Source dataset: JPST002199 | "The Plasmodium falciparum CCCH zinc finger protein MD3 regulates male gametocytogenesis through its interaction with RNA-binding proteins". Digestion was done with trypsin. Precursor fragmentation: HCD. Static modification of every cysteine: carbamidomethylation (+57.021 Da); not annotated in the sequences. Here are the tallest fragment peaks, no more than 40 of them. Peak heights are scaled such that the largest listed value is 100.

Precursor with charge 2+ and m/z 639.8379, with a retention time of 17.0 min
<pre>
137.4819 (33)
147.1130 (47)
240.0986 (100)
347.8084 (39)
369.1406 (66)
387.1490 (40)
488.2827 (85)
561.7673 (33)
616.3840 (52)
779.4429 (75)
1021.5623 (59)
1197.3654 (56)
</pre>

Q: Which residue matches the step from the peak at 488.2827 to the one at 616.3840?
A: The step is 128.1013; lysine (K) has residue mass 128.0950 and matches it.

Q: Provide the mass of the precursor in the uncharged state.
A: 1277.661 Da = 2 × (m/z − 1.00728).

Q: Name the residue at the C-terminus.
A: Lysine (K).

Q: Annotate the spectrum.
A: 147.1130 y1 +K, 488.2827 y5, 616.3840 y6 +K, 779.4429 y7 +Y, 1021.5623 y9 +EL, 387.1490 b3 +EQE, 240.0986 b2-H2O, 369.1406 b3-H2O

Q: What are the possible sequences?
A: {"EQELYKGQGVK": "99%"}

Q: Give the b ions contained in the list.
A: b3.

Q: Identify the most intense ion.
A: The ion observed at m/z 240.0986 is b2-H2O. It represents the first 2 residues (EQ), charge 1+ after loss of water.

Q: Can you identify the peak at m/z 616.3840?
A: At m/z 616.3840: y6, corresponding to the last 6 residues (KGQGVK), charge 1+.

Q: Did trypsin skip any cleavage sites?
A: 1 altogether: after K6.